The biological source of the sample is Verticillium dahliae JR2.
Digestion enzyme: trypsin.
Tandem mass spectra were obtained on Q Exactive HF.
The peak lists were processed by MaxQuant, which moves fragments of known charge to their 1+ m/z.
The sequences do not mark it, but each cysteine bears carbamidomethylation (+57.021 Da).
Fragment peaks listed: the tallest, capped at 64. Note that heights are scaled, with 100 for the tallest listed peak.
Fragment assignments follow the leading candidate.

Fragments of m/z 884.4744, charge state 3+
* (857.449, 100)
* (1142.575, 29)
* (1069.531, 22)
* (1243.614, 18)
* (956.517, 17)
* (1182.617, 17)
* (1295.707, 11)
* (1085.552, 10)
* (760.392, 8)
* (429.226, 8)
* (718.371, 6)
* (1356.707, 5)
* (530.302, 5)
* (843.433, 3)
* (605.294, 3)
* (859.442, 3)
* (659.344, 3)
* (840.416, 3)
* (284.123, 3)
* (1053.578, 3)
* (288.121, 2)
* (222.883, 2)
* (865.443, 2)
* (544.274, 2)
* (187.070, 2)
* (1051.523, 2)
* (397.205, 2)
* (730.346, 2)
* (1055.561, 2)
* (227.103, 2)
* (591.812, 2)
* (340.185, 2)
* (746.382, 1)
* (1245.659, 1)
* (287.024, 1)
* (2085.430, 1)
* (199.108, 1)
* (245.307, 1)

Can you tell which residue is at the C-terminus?
The residue is arginine (R).

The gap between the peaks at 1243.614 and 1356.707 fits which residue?
Between the peaks lies a gap of 113.093, matching leucine or isoleucine (L/I), for which the residue mass is 113.084.

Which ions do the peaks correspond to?
187.070: EG internal | 199.108: a2 | 227.103: b2 | 284.123: PEG internal | 340.185: b3 | 397.205: LPEG internal | 429.226: y7++ | 530.302: y4 | 544.274: PEGLF internal | 605.294: b6-H2O | 659.344: y5 | 718.371: b7-H2O | 760.392: y6 | 840.416: y7-NH3 | 857.449: y7 | 865.443: b8-H2O | 956.517: y8 | 1051.523: b9-H2O | 1069.531: b9 | 1085.552: y9 | 1142.575: y10 | 1182.617: b10 | 1243.614: y11 | 1295.707: b11 | 1356.707: y12

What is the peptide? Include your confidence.
EPLPEGLFWLLLTGEVPTEQQVR [99%]

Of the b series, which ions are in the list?
b2, b3, b9, b10 and b11.

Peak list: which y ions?
y4, y5, y6, y7, y8, y9, y10, y11 and y12.